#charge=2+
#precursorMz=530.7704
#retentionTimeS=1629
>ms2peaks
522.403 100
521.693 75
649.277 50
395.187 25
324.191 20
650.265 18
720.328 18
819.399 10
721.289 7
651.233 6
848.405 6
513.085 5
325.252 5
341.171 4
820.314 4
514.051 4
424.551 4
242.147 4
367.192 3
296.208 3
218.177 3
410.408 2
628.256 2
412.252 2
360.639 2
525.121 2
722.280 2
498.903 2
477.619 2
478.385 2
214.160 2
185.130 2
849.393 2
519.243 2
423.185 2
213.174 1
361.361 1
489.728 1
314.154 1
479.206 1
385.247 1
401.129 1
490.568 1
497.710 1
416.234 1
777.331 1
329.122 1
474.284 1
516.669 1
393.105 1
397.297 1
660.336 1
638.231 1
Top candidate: QLVAPEM(ox)EK [near certain, 99%]
Modified residues: oxidation on M7 | Monoisotopic mass: 1059.5270 Da | Backbone bonds with an ion: 4 of 8 | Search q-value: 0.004 | Taxon: Escherichia coli | Observed mass: 1059.526 Da | Stretches of unproven order: Q1-L2, P5-E6, M7-K9
Peak identities: 242.147 b2, 324.191 b3-NH3, 412.252 b4, 423.185 y3, 649.277 y5, 720.328 y6, 819.399 y7

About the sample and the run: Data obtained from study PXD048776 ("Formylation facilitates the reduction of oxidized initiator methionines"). The sample under study is from Escherichia coli. The study asks how formylation or acetylation of initiator methionines affects their oxidation and their enzymatic reduction by methionine sulfoxide reductases. These two runs appear to be in vitro assays of a formylated MobB N-terminal substrate reduced by MsrA or by MsrB. Conditions of this sample: method: C18 nanoLC, Orbitrap Fusion Lumos, positive mode, DDA CID. Enzyme used for proteolysis: trypsin. Fragmentation = CID.